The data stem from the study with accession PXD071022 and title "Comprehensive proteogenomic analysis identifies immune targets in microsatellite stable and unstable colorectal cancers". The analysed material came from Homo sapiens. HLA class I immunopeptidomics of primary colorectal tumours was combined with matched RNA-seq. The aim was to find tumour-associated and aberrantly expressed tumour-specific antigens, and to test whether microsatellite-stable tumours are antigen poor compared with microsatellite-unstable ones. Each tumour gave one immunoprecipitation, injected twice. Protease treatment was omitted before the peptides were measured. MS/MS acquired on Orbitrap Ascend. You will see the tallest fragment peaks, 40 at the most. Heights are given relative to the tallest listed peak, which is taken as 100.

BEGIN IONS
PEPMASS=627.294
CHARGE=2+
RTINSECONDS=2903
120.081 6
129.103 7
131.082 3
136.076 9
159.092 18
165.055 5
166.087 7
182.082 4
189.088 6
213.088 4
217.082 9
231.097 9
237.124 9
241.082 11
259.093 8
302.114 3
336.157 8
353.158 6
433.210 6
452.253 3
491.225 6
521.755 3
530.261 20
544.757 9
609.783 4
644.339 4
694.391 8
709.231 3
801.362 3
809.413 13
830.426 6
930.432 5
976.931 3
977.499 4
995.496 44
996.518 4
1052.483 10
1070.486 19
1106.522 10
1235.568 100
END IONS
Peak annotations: 166.087 = y1 +F; 237.124 = y2 +A; 452.253 = y4 +KS; 694.391 = y6 +KN; 809.413 = y7 +D; 995.496 = y8 +W; 259.093 = b2 +EE; 930.432 = b7; 544.757 = b9^2 +SA; 1106.522 = y9-H2O; 241.082 = b2-H2O; 1070.486 = b9-H2O; 231.097 = a2; 302.114 = internal WD; 120.081 = F immonium; 159.092 = W immonium
Candidate peptides:
1. EEWDKNKSAF - secure
Mods: none
Molecular formula: C56H80N14O19
Calculated monoisotopic mass: 1252.5724 Da
Cleavages seen: 7 of 9
Protein: Clathrin interactor 1 (CLINT1, Q14677)
Protein positions: 186-195
Protein's organism: Homo sapiens
Measured neutral mass: 1252.573 Da